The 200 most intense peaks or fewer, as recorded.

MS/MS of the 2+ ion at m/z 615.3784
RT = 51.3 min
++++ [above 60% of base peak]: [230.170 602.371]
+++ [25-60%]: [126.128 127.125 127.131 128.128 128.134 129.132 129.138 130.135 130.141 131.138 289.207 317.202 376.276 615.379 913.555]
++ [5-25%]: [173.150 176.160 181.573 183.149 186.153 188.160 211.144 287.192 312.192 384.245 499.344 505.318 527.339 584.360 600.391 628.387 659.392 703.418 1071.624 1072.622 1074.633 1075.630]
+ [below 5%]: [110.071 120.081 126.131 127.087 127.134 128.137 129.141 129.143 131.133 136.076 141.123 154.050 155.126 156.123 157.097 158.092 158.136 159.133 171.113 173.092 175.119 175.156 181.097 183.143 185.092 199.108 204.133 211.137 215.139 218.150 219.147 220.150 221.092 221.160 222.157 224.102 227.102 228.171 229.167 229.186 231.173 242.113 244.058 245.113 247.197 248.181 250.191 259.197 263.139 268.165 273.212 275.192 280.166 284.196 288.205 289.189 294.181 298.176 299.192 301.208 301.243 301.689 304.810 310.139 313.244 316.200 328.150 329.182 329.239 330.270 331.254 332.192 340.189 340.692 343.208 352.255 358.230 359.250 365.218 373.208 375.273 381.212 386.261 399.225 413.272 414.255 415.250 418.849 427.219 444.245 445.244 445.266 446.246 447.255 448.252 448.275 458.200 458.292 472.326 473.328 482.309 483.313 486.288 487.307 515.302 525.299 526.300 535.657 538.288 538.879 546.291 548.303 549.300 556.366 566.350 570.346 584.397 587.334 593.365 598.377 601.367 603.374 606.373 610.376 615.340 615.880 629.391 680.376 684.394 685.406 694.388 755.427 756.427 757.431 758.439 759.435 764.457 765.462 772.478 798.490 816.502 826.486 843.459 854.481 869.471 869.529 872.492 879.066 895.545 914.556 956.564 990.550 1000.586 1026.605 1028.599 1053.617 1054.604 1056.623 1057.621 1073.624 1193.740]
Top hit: [+229.1629]-SPLTPEK[+229.1629], very strong, 99%
Modified residues: a TMT 6/10/11-plex tag on the N-terminus and a TMT 6/10/11-plex tag on K7; Elemental formula: C50[13C]8H98N10[15N]2O16; Explained intensity: 79%; Bonds covered: 6 of 6; Observed mass: 1228.742 Da
Matched peaks: 126.13 -> tag reporter | 126.13 -> tag reporter | 127.13 -> tag reporter | 127.13 -> tag reporter | 127.13 -> tag reporter | 128.13 -> tag reporter | 128.13 -> tag reporter | 128.14 -> tag reporter | 129.13 -> tag reporter | 129.14 -> tag reporter | 129.14 -> tag reporter | 129.14 -> tag reporter | 130.14 -> tag reporter | 130.14 -> tag reporter | 131.13 -> tag reporter | 131.14 -> tag reporter | 171.11 -> int(TP-CO) | 181.10 -> int(TP-H2O) | 183.15 -> int(PL-CO) | 199.11 -> int(TP) | 211.14 -> int(PL) | 215.14 -> int(LT) | 227.10 -> int(PE) | 230.17 -> intact tag | 231.17 -> intact tag 13C | 289.21 -> a1 | 294.18 -> int(PLT-H2O) | 310.14 -> int(TPE-H2O) | 312.19 -> int(PLT) | 317.20 -> b1 | 328.15 -> int(TPE) | 343.21 -> y4-H2O++ | 359.25 -> y1-NH3 | 376.28 -> y1 | 386.26 -> a2 | 414.26 -> b2 | 448.28 -> y6-H2O++ | 487.31 -> y2-H2O | 499.34 -> a3 | 505.32 -> y2 | 527.34 -> b3 | 538.29 -> int(PLTPE) | 584.36 -> y3-H2O | 600.39 -> a4 | 602.37 -> y3 | 603.37 -> y3 13C | 606.37 -> parent-H2O++ | 610.38 -> b4-H2O | 615.38 -> parent++ | 615.88 -> parent++ 13C | 628.39 -> b4 | 629.39 -> b4 13C | 685.41 -> y4-H2O | 703.42 -> y4 | 798.49 -> y5-H2O | 816.50 -> y5 | 826.49 -> a6 | 854.48 -> b6 | 895.55 -> y6-H2O | 913.56 -> y6 | 914.56 -> y6 13C

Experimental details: Sample origin: Mus musculus. Hippocampus lysis, trypsin digestion, TMT 10-plex labelling, pooling, C18 cleanup, sequential TiO2/Fe-NTA phosphoenrichment (flow-through for total proteome), high-pH reversed-phase fractionation; DDA on Orbitrap Eclipse with HCD MS2 or SPS MS3. Experimental condition: strain: C57BL/6J background; material: hippocampus; time: postnatal day 20; extract: total proteome (phospho-enrichment flow-through), high-pH reversed-phase fraction; tmt mix: 5 control and 5 Ndr1/2 double knockout hippocampi; fraction: high-pH fraction 4. Proteolysis was carried out with trypsin. MS/MS on Orbitrap Eclipse, fragmentation by HCD.